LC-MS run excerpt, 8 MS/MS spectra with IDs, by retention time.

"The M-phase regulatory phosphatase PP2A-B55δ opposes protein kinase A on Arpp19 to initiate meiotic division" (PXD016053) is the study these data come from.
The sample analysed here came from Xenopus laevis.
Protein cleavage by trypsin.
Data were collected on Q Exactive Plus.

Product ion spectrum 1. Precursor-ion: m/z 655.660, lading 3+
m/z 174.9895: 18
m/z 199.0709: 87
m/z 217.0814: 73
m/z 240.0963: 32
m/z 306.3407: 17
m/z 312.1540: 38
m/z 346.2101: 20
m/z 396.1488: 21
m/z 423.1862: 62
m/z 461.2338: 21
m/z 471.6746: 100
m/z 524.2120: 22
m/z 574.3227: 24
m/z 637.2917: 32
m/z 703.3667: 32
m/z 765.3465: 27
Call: EHEQLQQQQIELDAQK
Reliability: confident, 99%
Other candidates: nothing close
Residues the ladder does not order: E1-E3, Q7-I10, A14-K16
Annotated peaks: 346.2101 (y(3)), 396.1488 (b(3)), 461.2338 (y(4)), 524.2120 (b(4)), 574.3227 (y(5)), 637.2917 (b(5)), 703.3667 (y(6)), 765.3465 (b(6))

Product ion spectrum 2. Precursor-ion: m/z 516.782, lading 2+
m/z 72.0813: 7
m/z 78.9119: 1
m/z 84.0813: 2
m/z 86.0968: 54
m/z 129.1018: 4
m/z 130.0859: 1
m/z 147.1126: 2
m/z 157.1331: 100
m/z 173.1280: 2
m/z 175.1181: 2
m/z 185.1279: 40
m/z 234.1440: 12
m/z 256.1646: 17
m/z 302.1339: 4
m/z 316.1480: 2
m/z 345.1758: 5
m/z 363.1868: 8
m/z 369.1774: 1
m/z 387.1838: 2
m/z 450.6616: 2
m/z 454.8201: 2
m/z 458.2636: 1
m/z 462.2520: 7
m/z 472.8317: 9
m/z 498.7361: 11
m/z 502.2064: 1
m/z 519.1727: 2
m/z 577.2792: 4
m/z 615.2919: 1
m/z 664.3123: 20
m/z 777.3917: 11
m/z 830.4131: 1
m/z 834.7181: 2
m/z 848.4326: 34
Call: AIALSDVESK
Reliability: confident, 99%
Other candidates: nothing close
Residues the ladder does not order: A1-I2
Annotated peaks: 72.0813 (imm. V), 84.0813 (imm. K-NH3), 86.0968 (imm. L/I), 129.1018 (y(1)-H2O), 130.0859 (y(1)-NH3), 147.1126 (y(1)), 157.1331 (a(2)), 185.1279 (b(2)), 234.1440 (y(2)), 256.1646 (b(3)), 302.1339 (internal SDV), 316.1480 (internal LSD), 345.1758 (y(3)-H2O), 363.1868 (y(3)), 387.1838 (internal ALSD), 462.2520 (y(4)), 577.2792 (y(5)), 664.3123 (y(6)), 777.3917 (y(7)), 830.4131 (y(8)-H2O), 848.4326 (y(8))

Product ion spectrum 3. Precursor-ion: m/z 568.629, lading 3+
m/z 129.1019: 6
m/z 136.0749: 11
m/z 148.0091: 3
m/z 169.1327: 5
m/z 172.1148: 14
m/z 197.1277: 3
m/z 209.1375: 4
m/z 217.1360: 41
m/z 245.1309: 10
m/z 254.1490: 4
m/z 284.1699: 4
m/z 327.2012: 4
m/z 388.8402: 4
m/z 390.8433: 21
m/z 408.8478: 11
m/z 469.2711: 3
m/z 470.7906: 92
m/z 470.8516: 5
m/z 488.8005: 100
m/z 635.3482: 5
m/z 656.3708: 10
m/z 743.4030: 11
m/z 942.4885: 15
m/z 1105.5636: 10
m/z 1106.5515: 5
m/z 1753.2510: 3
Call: MLTGPVYAQSSALTHK
Reliability: probable, 90%
Other candidates: nothing close
Residues the ladder does not order: M1-L2, T3-V6, A8-Q9, S11-T14, H15-K16
Annotated peaks: 129.1019 (y(1)-H2O), 136.0749 (imm. Y), 217.1360 (a(2)), 245.1309 (b(2)), 254.1490 (internal GPV), 284.1699 (y(2)), 656.3708 (y(6)), 743.4030 (y(7)), 942.4885 (y(9)), 1105.5636 (y(10))

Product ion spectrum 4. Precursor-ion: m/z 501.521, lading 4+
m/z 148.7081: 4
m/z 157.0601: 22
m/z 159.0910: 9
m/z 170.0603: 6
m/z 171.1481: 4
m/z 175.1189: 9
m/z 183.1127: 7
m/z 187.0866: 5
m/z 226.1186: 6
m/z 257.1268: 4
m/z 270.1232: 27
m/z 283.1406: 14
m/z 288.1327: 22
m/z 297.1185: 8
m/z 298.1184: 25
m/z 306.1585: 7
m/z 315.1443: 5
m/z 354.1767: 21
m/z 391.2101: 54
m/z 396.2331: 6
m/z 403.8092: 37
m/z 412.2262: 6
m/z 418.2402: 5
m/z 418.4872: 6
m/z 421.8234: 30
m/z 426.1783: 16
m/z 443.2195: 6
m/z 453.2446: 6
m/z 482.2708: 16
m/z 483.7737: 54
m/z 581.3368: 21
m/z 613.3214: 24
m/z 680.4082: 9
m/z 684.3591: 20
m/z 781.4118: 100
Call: EWQVVKPGQAVPAGLHMR
Reliability: probable, 90%
Other candidates: nothing close
Residues the ladder does not order: E1-V11, G14-L15
Annotated peaks: 159.0910 (imm. W), 175.1189 (y(1)), 226.1186 (internal PAG), 283.1406 (internal PGQ), 288.1327 (a(2)), 298.1184 (b(2)-H2O), 306.1585 (y(2)), 315.1443 (internal WQ), 354.1767 (internal PGQA), 391.2101 (y(7)++), 426.1783 (b(3)-H2O), 443.2195 (y(3)), 453.2446 (internal PGQAV), 613.3214 (y(5)), 684.3591 (y(6)), 781.4118 (y(7))

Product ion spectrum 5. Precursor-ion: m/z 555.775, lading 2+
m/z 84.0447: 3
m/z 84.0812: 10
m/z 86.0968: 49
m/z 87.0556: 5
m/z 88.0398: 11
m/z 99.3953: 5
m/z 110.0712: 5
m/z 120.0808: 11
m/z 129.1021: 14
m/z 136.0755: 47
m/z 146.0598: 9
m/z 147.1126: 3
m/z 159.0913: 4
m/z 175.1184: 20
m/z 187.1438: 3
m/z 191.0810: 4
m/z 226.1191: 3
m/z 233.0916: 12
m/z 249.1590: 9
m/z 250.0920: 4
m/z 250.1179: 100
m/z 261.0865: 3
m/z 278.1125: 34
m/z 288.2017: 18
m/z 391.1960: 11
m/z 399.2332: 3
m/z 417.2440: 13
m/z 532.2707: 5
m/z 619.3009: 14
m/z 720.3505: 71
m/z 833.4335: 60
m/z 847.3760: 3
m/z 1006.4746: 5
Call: NYITSDELR
Reliability: confident, 99%
Other candidates: nothing close
Residues the ladder does not order: N1-Y2
Annotated peaks: 84.0447 (imm. E-H2O), 86.0968 (imm. L/I), 87.0556 (a(1)), 88.0398 (imm. D), 136.0755 (imm. Y), 175.1184 (y(1)), 250.1179 (a(2)), 261.0865 (b(2)-NH3), 278.1125 (b(2)), 288.2017 (y(2)), 391.1960 (b(3)), 399.2332 (y(3)-H2O), 417.2440 (y(3)), 532.2707 (y(4)), 619.3009 (y(5)), 720.3505 (y(6)), 833.4335 (y(7))

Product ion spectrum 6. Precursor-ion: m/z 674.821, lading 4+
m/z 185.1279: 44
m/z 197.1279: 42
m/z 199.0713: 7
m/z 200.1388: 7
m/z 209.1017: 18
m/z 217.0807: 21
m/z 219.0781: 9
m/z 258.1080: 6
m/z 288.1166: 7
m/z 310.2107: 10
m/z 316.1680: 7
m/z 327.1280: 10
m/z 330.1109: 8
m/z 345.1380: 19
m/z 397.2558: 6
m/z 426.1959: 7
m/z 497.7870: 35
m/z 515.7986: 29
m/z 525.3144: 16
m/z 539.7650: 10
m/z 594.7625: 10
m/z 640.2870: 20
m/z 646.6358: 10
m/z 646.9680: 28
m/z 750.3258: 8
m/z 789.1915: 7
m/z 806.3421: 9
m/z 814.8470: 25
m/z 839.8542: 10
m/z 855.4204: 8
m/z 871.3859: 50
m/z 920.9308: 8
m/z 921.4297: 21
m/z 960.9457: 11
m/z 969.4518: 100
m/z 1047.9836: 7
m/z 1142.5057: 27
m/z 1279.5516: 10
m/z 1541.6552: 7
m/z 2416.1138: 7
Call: AIMSEAGVPVIEGYHGDDQSDQHLK
Reliability: confident, 99%
Other candidates: nothing close
Residues the ladder does not order: A1-I2, S4-V8, G13-Y14, G16-D18, Q19-D21, H23-K25
Annotated peaks: 185.1279 (b(2)), 197.1279 (internal VP), 199.0713 (internal SE-H2O), 217.0807 (internal SE), 219.0781 (internal MS), 258.1080 (internal EAG), 288.1166 (internal SEA), 310.2107 (internal PVI), 316.1680 (b(3)), 345.1380 (internal SEAG), 397.2558 (y(3)), 525.3144 (y(4)), 640.2870 (y(11)++), 646.6358 (y(17)+++), 750.3258 (y(13)++), 806.3421 (y(14)-NH3++), 814.8470 (y(14)++), 855.4204 (y(7)), 871.3859 (y(15)++), 920.9308 (y(16)++), 921.4297 (b(18)++), 960.9457 (y(17)-NH3++), 969.4518 (y(17)++), 1142.5057 (y(10)), 1279.5516 (y(11))

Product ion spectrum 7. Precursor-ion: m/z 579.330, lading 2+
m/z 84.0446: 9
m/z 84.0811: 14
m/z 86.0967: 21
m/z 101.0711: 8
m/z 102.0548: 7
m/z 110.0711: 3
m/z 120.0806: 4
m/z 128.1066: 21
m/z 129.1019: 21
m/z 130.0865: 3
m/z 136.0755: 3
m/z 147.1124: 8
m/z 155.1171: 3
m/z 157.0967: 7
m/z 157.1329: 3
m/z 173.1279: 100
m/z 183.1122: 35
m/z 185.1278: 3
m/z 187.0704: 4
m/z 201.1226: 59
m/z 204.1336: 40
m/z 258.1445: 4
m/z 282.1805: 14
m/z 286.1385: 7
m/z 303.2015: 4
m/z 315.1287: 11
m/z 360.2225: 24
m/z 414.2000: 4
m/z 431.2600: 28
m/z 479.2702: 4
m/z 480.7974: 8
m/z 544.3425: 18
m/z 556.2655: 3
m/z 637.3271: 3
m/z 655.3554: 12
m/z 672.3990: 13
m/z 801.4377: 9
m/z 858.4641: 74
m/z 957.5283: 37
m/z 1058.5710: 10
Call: VTVGEQLAGVGK
Reliability: confident, 99%
Other candidates: nothing close
Residues the ladder does not order: none
Annotated peaks: 84.0446 (imm. E-H2O), 84.0811 (imm. K-NH3), 86.0967 (imm. L/I), 101.0711 (imm. Q), 102.0548 (imm. E), 129.1019 (y(1)-H2O), 130.0865 (y(1)-NH3), 147.1124 (y(1)), 157.0967 (internal VG), 157.1329 (internal LA-CO), 173.1279 (a(2)), 183.1122 (b(2)-H2O), 185.1278 (internal LA), 187.0704 (internal GE), 201.1226 (b(2)), 204.1336 (y(2)), 258.1445 (internal TVG), 282.1805 (b(3)-H2O), 286.1385 (internal VGE), 303.2015 (y(3)), 315.1287 (internal GEQ), 360.2225 (y(4)), 431.2600 (y(5)), 479.2702 (y(10)++), 544.3425 (y(6)), 672.3990 (y(7)), 801.4377 (y(8)), 858.4641 (y(9)), 957.5283 (y(10)), 1058.5710 (y(11))

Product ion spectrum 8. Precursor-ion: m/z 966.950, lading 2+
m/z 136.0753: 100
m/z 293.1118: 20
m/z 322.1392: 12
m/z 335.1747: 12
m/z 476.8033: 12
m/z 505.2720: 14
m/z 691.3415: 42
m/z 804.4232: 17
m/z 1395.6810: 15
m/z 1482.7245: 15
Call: TGYESGEYEILGEGIGMK
Reliability: probable, 90%
Other candidates: nothing close
Residues the ladder does not order: T1-Y3, G6-I10, G12-E13, G14-I15, G16-K18
Annotated peaks: 136.0753 (imm. Y), 293.1118 (internal YE), 322.1392 (b(3)), 335.1747 (y(3)), 505.2720 (y(5)), 691.3415 (y(7)), 804.4232 (y(8)), 1395.6810 (y(13)), 1482.7245 (y(14))